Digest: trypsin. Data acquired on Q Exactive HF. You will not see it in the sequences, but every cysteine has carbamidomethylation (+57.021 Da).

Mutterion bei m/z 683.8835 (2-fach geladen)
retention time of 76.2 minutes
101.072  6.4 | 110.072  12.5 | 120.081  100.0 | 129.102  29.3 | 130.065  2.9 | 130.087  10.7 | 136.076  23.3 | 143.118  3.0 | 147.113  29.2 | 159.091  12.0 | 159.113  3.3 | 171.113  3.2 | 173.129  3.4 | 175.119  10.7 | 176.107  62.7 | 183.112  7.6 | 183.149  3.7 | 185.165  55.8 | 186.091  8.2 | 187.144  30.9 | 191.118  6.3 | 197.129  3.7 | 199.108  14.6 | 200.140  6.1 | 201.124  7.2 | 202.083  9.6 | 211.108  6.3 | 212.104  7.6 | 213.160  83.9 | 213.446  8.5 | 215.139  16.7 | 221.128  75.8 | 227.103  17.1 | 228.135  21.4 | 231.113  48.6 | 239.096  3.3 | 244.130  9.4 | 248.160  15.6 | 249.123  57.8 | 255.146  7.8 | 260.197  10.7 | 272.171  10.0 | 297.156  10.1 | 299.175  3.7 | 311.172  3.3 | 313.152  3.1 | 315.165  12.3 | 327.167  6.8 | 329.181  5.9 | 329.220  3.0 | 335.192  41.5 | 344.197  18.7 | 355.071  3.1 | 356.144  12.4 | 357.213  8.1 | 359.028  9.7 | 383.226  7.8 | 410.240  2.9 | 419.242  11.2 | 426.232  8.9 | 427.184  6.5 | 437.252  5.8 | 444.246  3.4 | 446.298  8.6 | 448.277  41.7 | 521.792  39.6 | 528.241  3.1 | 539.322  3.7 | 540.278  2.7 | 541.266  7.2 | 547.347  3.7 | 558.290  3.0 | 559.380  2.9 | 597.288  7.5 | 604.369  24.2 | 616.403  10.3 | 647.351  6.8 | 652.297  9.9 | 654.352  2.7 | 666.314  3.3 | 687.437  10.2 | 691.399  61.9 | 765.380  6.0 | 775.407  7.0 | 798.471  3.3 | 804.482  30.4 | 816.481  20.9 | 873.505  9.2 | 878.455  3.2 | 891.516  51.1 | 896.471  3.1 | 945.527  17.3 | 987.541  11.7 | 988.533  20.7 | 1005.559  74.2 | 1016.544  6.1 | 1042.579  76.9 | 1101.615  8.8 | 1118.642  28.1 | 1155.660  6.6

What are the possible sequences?
- FTINSLSGVLSTK	almost certain

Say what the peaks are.
120.081 (Imm-F); 221.128 (a2); 1005.559 (y10); 691.399 (y7); 249.123 (b2); 891.516 (y9); 231.113 (b2-H2O); 448.277 (y4); 335.192 (y3); 187.144 (internal-TI-CO); 804.482 (y8); 129.102 (y1-H2O); 147.113 (y1); 1118.642 (y11); 604.369 (y6); 228.135 (internal-IN); 988.533 (y10-NH3); 344.197 (b3-H2O); 215.139 (internal-TI); 248.160 (y2); 315.165 (internal-INS); 987.541 (y10-H2O); 130.087 (y1-NH3); 297.156 (internal-INS-H2O); 202.083 (internal-NS); 244.130 (internal-SGV); 873.505 (y9-H2O); 357.213 (internal-LSGV); 183.112 (internal-SL-H2O); 201.124 (internal-SL); 200.140 (internal-IN-CO); 329.181 (internal-TIN); 437.252 (y9-H2O 2+); 197.129 (internal-TI-H2O); 547.347 (y5); 173.129 (internal-SL-CO); 311.172 (internal-TIN-H2O)
Likely co-fragmented peptide: VLIPEEAGLSVLK, 2+, precursor 684.41. Ions: 213.160 (b2); 260.197 (y2); 446.298 (y4); 559.380 (y5); 616.403 (y6); 687.437 (y7); 816.481 (y8); 945.527 (y9); 1042.579 (y10); 1155.660 (y11)